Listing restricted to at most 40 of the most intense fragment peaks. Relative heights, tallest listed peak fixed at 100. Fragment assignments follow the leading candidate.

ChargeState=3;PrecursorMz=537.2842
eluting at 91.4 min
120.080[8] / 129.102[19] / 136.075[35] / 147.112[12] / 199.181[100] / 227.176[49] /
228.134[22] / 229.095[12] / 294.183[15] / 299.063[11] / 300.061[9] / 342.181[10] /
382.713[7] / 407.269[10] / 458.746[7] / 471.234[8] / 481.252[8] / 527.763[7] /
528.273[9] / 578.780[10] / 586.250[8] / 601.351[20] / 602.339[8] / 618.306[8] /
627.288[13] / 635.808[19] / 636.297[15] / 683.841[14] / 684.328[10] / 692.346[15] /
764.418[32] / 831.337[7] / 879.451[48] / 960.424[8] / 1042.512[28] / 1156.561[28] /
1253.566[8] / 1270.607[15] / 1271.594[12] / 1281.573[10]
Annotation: 147.11 is y1; 294.18 is y2; 407.27 is y3; 601.35 is y5; 764.42 is y6; 382.71 is y6(2+); 879.45 is y7; 1042.51 is y8; 1156.56 is y9; 578.78 is y9(2+); 1270.61 is y10; 635.81 is y10(2+); 692.35 is y11(2+); 227.18 is b2; 1253.57 is y10-17; 627.29 is y10-17(2+); 683.84 is y11-17(2+); 199.18 is a2; 229.10 is NN internal; 342.18 is LNN internal; 120.08 is F immonium; 136.08 is Y immonium
Putative IDs:
  ILLNNYDYGHLFK | 0.99
Mods: none; Calculated monoisotopic mass: 1608.8300 Da; Precursor mass error: +0.5 ppm; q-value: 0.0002

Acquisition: Sample details: organism: Saccharomyces cerevisiae. Enzyme used for proteolysis: trypsin. The method of fragmentation was HCD.